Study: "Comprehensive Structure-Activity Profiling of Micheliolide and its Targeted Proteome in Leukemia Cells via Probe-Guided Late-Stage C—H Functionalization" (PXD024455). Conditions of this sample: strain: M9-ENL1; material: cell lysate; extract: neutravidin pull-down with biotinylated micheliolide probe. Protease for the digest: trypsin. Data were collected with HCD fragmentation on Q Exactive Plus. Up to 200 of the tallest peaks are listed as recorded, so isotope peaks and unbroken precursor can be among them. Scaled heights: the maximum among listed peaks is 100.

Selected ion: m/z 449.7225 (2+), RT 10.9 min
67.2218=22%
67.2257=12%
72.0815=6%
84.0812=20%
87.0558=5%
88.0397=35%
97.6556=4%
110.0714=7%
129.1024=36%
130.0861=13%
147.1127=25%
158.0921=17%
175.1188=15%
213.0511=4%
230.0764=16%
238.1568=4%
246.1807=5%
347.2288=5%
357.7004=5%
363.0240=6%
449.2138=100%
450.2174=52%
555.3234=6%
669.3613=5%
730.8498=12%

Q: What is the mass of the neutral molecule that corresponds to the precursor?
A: That works out to 897.430 Da: (m/z − 1.00728) × 2.

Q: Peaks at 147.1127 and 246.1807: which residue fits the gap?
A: Observed difference: 99.0680. Matching residue: valine (V). Residue mass: 99.0684.

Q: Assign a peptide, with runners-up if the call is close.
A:
* DNNAHTVK [99%]

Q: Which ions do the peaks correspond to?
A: {"147.1127": "y1", "246.1807": "y2", "347.2288": "y3", "555.3234": "y5", "669.3613": "y6", "230.0764": "b2", "129.1024": "y1-H2O", "130.0861": "y1-NH3", "213.0511": "b2-NH3", "88.0397": "a1", "72.0815": "imm V", "84.0812": "imm K-NH3", "87.0558": "imm N", "110.0714": "imm H"}

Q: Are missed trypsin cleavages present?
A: No site was missed.

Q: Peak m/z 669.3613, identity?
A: m/z 669.3613 is y6: the last 6 residues (NAHTVK), charge 1+.

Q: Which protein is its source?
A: Exportin-6 (XPO6, Q96QU8), residues 350 to 357.

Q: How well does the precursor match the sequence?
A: The calculated value is m/z 449.7225, and the resulting error is 0.0 ppm.